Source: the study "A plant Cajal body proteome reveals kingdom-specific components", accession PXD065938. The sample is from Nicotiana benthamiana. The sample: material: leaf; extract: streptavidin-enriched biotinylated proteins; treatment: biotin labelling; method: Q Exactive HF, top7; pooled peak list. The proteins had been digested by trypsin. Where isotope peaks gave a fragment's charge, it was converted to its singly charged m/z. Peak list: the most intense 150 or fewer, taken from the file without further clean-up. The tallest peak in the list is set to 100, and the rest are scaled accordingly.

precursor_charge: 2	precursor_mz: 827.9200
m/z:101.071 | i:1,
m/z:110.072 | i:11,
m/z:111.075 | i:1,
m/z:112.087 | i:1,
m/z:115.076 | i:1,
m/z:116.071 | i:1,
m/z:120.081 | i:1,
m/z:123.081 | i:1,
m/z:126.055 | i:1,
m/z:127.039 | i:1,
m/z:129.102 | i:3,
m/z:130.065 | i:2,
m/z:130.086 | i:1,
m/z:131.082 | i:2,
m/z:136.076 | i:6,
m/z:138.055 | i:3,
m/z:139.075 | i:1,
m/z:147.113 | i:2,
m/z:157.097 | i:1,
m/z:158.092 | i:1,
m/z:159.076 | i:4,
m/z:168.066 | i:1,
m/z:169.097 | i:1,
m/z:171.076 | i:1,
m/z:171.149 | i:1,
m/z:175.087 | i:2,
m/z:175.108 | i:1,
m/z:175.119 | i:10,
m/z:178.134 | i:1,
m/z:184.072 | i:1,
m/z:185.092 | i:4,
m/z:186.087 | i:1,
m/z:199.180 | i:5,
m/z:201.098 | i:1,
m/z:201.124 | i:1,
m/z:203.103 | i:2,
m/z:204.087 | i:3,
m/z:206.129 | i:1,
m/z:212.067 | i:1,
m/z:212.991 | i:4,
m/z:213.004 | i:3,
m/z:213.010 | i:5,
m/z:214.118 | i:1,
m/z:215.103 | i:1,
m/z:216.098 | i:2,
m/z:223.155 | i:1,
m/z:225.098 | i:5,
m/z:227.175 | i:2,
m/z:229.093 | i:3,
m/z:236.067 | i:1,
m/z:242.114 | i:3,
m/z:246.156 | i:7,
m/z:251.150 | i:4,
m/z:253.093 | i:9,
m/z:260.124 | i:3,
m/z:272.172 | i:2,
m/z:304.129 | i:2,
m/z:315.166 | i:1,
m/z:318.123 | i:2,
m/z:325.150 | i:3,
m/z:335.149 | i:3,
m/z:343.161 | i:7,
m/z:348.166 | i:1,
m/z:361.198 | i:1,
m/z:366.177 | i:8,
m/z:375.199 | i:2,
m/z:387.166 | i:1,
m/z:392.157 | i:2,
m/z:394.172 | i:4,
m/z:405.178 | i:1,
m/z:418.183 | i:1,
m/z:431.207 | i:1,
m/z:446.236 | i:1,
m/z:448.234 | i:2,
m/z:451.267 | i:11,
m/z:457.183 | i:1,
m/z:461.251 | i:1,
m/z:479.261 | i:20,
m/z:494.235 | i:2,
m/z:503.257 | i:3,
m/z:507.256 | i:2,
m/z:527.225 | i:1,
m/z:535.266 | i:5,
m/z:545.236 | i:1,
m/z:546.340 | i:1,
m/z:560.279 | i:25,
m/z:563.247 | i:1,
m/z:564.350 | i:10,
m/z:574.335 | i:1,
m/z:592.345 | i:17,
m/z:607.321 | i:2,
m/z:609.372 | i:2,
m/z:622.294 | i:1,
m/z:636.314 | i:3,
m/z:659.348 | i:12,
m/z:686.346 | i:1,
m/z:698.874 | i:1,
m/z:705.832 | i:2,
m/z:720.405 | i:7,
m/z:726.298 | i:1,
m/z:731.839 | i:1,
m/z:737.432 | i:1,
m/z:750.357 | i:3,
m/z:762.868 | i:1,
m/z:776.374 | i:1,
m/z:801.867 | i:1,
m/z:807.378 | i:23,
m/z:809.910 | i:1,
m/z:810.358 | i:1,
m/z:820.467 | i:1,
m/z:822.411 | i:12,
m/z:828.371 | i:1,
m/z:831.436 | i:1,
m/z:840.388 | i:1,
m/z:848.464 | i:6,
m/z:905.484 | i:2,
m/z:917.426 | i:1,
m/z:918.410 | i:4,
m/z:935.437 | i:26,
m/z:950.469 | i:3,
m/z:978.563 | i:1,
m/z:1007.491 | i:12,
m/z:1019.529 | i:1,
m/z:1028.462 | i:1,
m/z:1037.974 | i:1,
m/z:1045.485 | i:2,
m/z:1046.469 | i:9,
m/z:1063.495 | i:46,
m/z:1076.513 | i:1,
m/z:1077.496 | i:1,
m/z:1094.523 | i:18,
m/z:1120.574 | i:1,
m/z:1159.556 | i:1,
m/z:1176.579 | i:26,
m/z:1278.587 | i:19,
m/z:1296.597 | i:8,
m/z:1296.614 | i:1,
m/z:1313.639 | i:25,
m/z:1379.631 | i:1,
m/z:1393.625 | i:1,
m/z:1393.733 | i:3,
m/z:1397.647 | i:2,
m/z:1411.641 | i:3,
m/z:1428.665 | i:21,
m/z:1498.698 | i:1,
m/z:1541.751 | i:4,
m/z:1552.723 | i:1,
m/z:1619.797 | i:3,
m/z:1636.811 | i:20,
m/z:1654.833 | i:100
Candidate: LIDHLQQGNTSLC(cam)R
Estimated confidence: confident
PTMs: carbamidomethylation on C13 | Formula: C68H115N23O23S | Theoretical neutral mass: 1653.8257 Da | Mass error: -0.1 ppm | Bond coverage: 13 of 13 | Measured neutral mass: 1653.825 Da | Order not shown by the fragments: none
Ion assignments: 1654.833 = parent | 1063.495 = y9 | 935.437 = y8 | 1176.579 = y10 | 1313.639 = y11 | 807.378 = y7 | 1428.665 = y12 | 479.261 = b4 | 592.345 = b5 | 451.267 = a4 | 110.072 = imm. H | 564.350 = a5 | 175.119 = y1 | 253.093 = int DH | 1046.469 = y9-NH3 | 366.177 = int IDH | 720.405 = b6 | 848.464 = b7 | 199.180 = a2 | 225.098 = int DH-CO | 535.266 = y4 | 251.150 = int HL | 918.410 = y8-NH3 | 1541.751 = y13 | 335.149 = y2 | 1411.641 = y12-NH3 | 636.314 = y5 | 750.357 = y6 | 318.123 = y2-NH3 | 1045.485 = y9-H2O | 227.175 = b2 | 216.098 = int NT | 448.234 = y3 | 494.235 = int DHLQ | 705.832 = y12-H2O^2+ | 905.484 = b8 | 223.155 = int HL-CO | 158.092 = y1-NH3 | 917.426 = y8-H2O | 1019.529 = b9 | 1159.556 = y10-NH3 | 1120.574 = b10 | 461.251 = b4-H2O | 762.868 = y13-NH3^2+ | 1296.614 = y11-NH3 | 101.071 = imm. Q | 186.087 = int QG | 431.207 = y3-NH3 | 820.467 = a7 | 201.124 = int SL | 574.335 = b5-H2O | 831.436 = b7-NH3 | 112.087 = imm. R-NH3 | 111.075 = imm. H isotope